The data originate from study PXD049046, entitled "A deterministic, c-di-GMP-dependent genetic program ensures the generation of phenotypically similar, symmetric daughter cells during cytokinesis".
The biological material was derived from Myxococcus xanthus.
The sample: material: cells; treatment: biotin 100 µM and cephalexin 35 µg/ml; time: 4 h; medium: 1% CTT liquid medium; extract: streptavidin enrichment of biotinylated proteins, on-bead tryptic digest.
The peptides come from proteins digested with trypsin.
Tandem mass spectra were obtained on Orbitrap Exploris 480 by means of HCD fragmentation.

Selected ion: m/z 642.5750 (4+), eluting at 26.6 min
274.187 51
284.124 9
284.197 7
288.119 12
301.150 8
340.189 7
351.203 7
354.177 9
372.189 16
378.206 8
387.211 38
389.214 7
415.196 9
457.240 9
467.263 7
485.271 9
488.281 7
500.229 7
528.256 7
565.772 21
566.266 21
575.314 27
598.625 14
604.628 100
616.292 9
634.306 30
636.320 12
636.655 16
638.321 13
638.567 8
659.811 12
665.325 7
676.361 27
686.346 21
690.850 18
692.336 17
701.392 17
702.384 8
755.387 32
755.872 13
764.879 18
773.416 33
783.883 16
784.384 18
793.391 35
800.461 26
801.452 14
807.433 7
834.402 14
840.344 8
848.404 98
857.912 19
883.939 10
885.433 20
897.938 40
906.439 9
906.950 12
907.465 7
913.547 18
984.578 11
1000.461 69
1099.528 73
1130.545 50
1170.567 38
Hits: {"AVSRDEMELVHIEGEVPTSVDVR": 0.99}
Modified residues: none
Formula: C108H179N31O39S
Theoretical neutral mass: 2566.2697 Da
Explained intensity: 41%
Bonds covered: 11 of 22
Order not fixed by the main ion series: A1-V10, E13-G14, V22-R23
Fragment assignments: 274.187 (y2), 389.214 (y3), 488.281 (y4), 575.314 (y5), 676.361 (y6), 773.416 (y7), 387.211 (y7^2), 1130.545 (b10), 634.306 (b11^2), 690.850 (b12^2), 783.883 (b14^2), 848.404 (b15^2), 897.938 (b16^2), 372.189 (y3-NH3), 378.206 (y7-H2O^2), 1170.567 (y11-NH3), 638.321 (precursor-NH3^4), 638.567 (precursor-NH3^4 M+1), 784.384 (b14^2 M+1)
Likely co-fragmented peptide: SAAAALVEVAVQR [z=2] - 301.150 (b4), 485.271 (b6), 701.392 (y6), 800.461 (y7), 913.547 (y8), 984.578 (y9)